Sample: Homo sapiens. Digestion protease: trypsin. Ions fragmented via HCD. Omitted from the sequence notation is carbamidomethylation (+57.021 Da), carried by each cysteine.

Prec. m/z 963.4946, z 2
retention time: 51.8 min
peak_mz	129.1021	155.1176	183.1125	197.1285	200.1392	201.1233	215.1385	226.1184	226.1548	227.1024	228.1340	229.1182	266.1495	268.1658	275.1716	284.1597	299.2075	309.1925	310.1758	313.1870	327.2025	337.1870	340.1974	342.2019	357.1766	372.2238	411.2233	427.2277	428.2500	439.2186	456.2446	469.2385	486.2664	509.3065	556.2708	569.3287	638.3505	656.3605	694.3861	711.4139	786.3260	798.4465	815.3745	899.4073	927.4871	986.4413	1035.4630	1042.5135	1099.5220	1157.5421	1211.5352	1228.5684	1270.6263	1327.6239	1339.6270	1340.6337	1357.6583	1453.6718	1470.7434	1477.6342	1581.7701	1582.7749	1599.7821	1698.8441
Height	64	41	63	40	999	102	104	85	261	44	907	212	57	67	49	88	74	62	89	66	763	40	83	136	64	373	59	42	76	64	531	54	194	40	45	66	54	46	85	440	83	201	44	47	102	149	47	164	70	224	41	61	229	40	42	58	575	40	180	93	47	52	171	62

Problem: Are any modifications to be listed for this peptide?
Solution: No modifications to list.

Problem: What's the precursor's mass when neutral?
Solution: Taking the proton mass 1.00728 off the m/z and then multiplying by 2 gives 1924.975 Da.

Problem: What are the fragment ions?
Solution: 275.1716 -> y2 | 372.2238 -> y3 | 486.2664 -> y4 | 711.4139 -> y6 | 798.4465 -> y7 | 927.4871 -> y8 | 1042.5135 -> y9 | 1157.5421 -> y10 | 1270.6263 -> y11 | 1357.6583 -> y12 | 1470.7434 -> y13 | 1599.7821 -> y14 | 1698.8441 -> y15 | 228.1340 -> b2 | 327.2025 -> b3 | 456.2446 -> b4 | 569.3287 -> b5 | 656.3605 -> b6 | 129.1021 -> y1-H2O | 469.2385 -> y4-NH3 | 694.3861 -> y6-NH3 | 1340.6337 -> y12-NH3 | 1581.7701 -> y14-H2O | 309.1925 -> b3-H2O | 310.1758 -> b3-NH3 | 439.2186 -> b4-NH3 | 638.3505 -> b6-H2O | 200.1392 -> a2 | 299.2075 -> a3 | 428.2500 -> a4 | 183.1125 -> int IS-H2O | 201.1233 -> int IS | 226.1184 -> int PQ | 226.1548 -> int PK | 229.1182 -> int VE | 313.1870 -> int SPK | 340.1974 -> int PKN | 342.2019 -> int LVE | 427.2277 -> int SPKN | 1582.7749 -> y14-H2O M+1

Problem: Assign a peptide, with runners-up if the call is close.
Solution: NLVEISLDDESPKNPQK (secure)

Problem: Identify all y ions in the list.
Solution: y2, y3, y4, y6, y7, y8, y9, y10, y11, y12, y13, y14 and y15.

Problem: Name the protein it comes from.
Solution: Acrosomal protein KIAA1210 (KIAA1210, Q9ULL0), residues 328 to 344.

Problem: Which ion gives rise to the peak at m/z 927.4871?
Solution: The identity of the m/z 927.4871 peak is y8: the last 8 residues (ESPKNPQK), charge 1+.

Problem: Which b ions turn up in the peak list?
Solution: b2, b3, b4, b5 and b6.